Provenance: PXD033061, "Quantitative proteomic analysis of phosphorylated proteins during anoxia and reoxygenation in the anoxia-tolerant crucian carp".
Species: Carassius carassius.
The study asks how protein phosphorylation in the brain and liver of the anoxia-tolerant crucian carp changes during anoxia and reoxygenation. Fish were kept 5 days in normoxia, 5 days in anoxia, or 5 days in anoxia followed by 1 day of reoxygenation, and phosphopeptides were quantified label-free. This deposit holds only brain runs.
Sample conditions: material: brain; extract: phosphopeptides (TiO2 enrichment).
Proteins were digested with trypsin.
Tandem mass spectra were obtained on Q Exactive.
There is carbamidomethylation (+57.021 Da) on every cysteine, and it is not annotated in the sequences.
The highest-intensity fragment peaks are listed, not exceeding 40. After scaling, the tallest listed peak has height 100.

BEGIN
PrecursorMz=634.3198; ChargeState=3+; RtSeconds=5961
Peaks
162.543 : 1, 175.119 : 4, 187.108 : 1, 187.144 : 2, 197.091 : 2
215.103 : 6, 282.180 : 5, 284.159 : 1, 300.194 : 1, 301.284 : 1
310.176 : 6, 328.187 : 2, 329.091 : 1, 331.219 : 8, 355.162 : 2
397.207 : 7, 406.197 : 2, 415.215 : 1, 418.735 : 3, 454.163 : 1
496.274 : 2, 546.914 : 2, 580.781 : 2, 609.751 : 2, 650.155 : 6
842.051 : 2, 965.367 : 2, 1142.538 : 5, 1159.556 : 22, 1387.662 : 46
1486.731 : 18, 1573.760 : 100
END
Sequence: [Acetyl]-ATLSVVEPQEMEVDRR, probability 90%
Calculated mass: 1899.9360 Da | Intensity explained: 86% | Backbone bonds with an ion: 7 of 15 | Protein match: Protein phosphatase 1 regulatory subunit 7 (LOC113115463, A0A6P6R0A6) | Residues: 2-17 | Measured neutral mass: 1899.938 Da | Order not shown by the fragments: A1-T2, V6-E7, P8-D14
Peaks accounted for:
175.119: y1
187.108: a2
197.091: b2-H2O
215.103: b2
300.194: a3
310.176: b3-H2O
328.187: b3
331.219: y2
355.162: internal EPQ
397.207: b4-H2O
415.215: b4
496.274: b5-H2O
1159.556: y9
1387.662: y11
1486.731: y12
1573.760: y13